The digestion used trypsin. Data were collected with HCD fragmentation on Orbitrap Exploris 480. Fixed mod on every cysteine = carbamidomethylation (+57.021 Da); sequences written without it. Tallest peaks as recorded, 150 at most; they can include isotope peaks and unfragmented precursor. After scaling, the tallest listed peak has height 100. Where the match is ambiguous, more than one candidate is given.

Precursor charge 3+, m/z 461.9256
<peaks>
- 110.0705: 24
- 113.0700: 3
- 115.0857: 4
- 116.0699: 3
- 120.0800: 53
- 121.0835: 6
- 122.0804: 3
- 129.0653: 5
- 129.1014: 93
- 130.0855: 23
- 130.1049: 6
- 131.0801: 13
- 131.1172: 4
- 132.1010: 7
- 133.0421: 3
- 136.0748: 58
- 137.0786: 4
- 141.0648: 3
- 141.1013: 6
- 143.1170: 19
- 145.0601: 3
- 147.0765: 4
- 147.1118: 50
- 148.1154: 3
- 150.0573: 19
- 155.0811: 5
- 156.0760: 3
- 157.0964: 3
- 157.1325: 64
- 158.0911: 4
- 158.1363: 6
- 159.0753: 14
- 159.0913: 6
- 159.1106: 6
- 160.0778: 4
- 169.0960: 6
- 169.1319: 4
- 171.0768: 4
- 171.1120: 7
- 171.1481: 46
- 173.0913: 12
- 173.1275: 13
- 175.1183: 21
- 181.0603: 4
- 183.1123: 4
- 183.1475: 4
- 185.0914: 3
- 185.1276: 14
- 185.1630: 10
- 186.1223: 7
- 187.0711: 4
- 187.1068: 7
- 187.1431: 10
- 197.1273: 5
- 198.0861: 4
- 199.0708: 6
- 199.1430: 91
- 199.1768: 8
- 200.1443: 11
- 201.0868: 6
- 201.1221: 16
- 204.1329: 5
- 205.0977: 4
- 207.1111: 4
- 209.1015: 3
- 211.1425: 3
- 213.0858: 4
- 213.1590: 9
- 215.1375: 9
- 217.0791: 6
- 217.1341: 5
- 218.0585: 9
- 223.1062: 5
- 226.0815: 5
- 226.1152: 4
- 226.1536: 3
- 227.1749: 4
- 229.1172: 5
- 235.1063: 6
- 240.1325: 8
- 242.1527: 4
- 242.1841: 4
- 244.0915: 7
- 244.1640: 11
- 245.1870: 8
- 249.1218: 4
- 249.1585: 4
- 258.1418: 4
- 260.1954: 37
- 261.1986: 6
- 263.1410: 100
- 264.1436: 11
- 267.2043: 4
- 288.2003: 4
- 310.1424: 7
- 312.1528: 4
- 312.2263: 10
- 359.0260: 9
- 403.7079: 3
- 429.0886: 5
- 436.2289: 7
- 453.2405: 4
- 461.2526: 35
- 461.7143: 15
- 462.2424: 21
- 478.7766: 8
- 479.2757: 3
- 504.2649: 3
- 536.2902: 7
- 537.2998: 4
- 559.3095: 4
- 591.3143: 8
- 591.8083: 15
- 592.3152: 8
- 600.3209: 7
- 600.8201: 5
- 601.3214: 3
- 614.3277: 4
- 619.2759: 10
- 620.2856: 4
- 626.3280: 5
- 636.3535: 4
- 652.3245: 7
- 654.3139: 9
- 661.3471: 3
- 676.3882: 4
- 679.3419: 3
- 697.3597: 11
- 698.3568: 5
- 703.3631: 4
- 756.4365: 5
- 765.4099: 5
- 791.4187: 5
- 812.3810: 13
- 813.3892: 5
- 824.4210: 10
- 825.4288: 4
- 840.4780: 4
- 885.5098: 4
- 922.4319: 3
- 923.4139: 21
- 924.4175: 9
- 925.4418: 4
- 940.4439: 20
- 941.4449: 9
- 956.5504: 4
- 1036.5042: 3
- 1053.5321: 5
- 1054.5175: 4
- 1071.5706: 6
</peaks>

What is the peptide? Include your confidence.
ALQDAGLRPSDLK
Est. probability: 0.99

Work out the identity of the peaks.
- y1-H2O, 129.1014
- y1-NH3, 130.0855
- y1-H2O isotope, 130.1049
- y1, 147.1118
- y1 isotope, 148.1154
- a2, 157.1325
- a2 isotope, 158.1363
- b2, 185.1276
- y2-H2O, 242.1841
- y2, 260.1954
- y2 isotope, 261.1986
- b9-NH3 2+, 453.2405
- y9 2+, 478.7766
- y9 2+ isotope, 479.2757
- y10 2+, 536.2902
- y5, 559.3095
- y11-H2O 2+, 591.3143
- y11-NH3 2+, 591.8083
- y11-NH3 2+ isotope, 592.3152
- y11 2+, 600.3209
- y11 2+ isotope, 600.8201
- y11 2+ 2nd isotope, 601.3214
- b7-NH3, 652.3245
- y8, 885.5098
- y9, 956.5504
- y10, 1071.5706

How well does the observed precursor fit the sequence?
Using the theoretical m/z of 461.9245, one obtains an error of +2.3 ppm.

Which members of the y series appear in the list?
y1, y2, y5, y8, y9, y10 and y11.

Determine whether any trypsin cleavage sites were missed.
There are none.